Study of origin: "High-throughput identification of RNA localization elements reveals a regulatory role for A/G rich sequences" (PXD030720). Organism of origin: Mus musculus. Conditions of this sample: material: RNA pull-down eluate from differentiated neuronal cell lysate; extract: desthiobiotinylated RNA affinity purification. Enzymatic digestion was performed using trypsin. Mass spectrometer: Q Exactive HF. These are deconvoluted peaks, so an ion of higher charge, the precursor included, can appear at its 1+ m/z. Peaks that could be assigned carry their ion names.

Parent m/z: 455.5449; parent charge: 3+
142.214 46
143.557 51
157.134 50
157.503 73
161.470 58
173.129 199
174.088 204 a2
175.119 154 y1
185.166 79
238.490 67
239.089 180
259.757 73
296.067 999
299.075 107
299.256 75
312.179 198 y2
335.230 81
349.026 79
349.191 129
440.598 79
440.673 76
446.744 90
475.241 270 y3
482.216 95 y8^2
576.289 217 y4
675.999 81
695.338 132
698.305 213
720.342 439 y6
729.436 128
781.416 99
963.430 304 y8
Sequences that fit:
1. NSSINEGSTYHR (99%)
Theoretical neutral mass: 1363.6117 Da
Precursor error: +0.9 ppm
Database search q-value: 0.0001
Protein's organism: Mus musculus
Precursor neutral mass: 1363.613 Da
Residues the ladder does not order: N1-I4, N5-E6, G7-S8